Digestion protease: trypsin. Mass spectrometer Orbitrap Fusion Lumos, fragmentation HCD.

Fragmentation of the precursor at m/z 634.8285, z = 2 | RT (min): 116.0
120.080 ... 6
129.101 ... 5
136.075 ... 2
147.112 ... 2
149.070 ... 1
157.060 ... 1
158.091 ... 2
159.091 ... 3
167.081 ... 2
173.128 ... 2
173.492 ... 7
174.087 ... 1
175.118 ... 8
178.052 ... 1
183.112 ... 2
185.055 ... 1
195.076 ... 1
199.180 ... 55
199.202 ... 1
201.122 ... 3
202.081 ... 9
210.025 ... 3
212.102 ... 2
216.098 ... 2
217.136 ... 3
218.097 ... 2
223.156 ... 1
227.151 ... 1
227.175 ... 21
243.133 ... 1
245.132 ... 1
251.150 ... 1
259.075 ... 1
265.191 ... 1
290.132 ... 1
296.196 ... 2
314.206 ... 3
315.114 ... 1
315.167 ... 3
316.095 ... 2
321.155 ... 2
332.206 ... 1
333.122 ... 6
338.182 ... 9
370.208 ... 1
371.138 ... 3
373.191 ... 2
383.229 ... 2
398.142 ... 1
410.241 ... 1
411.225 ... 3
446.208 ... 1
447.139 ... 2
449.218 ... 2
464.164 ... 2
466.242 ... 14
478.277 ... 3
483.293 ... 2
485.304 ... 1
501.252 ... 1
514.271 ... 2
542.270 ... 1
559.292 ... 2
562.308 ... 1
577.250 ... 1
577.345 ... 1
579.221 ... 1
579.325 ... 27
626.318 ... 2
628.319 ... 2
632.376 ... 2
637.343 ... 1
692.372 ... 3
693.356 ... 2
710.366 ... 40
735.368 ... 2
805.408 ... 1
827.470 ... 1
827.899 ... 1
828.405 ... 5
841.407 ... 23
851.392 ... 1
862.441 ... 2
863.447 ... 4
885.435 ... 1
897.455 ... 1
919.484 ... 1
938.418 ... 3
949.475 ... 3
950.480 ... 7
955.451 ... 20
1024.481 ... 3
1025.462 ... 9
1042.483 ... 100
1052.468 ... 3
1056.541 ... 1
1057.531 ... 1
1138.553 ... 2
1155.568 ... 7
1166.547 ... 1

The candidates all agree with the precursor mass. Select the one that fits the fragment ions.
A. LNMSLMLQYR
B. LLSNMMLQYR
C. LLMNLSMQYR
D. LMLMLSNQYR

Option: B; peptide: LLSNMMLQYR.

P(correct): 99%
Interpreted peaks: 136.075 immonium Y, 158.091 y1-17, 173.128 int LS-28, 174.087 int SN-28, 175.118 y1, 183.112 int LS-18, 199.180 a2, 201.122 int LS, 202.081 int SN, 217.136 int ML-28, 227.175 b2, 245.132 int ML, 296.196 b3-18, 314.206 b3, 315.114 int SNM-18, 315.167 int LSN, 321.155 y2-17, 333.122 int SNM, 338.182 y2, 373.191 int MLQ, 410.241 b4-18, 411.225 b4-17, 446.208 int LSNM, 449.218 y3-17, 464.164 int SNMM, 466.242 y3, 542.270 b5-17, 559.292 b5, 579.325 y4, 626.318 prec-17^2, 710.366 y5, 841.407 y6, 938.418 y7-17, 955.451 y7, 1024.481 y8-18, 1025.462 y8-17, 1042.483 y8, 1155.568 y9